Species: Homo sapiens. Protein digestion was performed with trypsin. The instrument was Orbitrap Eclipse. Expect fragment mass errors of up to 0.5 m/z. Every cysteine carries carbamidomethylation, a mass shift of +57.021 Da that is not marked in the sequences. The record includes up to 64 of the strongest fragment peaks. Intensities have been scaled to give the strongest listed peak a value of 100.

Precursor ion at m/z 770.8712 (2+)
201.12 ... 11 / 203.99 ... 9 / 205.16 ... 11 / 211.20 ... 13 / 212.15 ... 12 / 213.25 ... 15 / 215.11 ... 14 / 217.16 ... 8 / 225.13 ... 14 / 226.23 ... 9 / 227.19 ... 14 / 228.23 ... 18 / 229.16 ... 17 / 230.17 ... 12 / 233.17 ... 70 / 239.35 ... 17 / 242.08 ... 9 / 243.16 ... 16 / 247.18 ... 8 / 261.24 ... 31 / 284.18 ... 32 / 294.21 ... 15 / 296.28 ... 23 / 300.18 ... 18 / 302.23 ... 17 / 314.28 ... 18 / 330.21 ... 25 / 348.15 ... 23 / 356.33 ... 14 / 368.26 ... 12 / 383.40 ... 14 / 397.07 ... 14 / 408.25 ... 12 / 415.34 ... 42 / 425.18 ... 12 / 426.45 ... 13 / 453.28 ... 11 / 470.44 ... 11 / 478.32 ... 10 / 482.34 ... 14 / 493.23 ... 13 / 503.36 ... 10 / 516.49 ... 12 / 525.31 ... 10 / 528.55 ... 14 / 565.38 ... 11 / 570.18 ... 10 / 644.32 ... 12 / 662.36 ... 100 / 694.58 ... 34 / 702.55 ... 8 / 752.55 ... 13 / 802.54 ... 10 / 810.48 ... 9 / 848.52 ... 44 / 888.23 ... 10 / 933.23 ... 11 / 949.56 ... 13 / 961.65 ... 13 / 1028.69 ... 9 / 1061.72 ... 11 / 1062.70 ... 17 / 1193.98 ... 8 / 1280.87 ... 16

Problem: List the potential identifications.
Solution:
1. FLSMTIWPSESDK (99%)

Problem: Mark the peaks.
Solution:
* 478.32 = y4
* 565.38 = y5 +S
* 662.36 = y6 +P
* 848.52 = y7 +W
* 961.65 = y8 +I
* 1062.70 = y9 +T
* 1280.87 = y11 +SM
* 261.24 = b2 +FL
* 348.15 = b3 +S
* 243.16 = b2-H2O
* 330.21 = b3-H2O
* 233.17 = a2

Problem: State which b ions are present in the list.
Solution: b2 and b3.

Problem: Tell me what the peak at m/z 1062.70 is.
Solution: That's y9 at m/z 1062.70, in other words the last 9 residues (TIWPSESDK), charge 1+.

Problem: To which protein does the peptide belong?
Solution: Phospholipid-transporting ATPase IC (ATP8B1, O43520), residues 1165 to 1177.